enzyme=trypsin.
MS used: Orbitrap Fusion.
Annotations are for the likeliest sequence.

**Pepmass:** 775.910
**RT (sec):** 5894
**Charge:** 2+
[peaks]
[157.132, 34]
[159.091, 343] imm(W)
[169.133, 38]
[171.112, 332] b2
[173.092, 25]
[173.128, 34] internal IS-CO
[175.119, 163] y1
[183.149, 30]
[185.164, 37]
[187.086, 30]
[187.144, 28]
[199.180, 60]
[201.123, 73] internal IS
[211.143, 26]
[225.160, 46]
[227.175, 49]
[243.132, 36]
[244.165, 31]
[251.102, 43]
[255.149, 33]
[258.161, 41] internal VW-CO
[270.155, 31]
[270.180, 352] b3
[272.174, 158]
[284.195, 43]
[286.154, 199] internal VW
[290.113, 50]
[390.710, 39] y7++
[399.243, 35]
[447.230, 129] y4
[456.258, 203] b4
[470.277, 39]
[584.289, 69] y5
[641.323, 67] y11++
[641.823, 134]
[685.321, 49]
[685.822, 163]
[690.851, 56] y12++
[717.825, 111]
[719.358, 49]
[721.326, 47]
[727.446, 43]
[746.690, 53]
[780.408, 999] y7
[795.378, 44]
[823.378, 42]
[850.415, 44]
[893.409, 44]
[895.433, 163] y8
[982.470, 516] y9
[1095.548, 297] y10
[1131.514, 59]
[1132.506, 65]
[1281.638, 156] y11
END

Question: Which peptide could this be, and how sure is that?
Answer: AVVWISDPVHGNTR
Est. probability: 99%

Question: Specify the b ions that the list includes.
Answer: b2, b3 and b4.

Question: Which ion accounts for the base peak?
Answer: m/z 780.408 is identified as y7, representing the last 7 residues (PVHGNTR), charge 1+.

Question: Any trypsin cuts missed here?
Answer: No.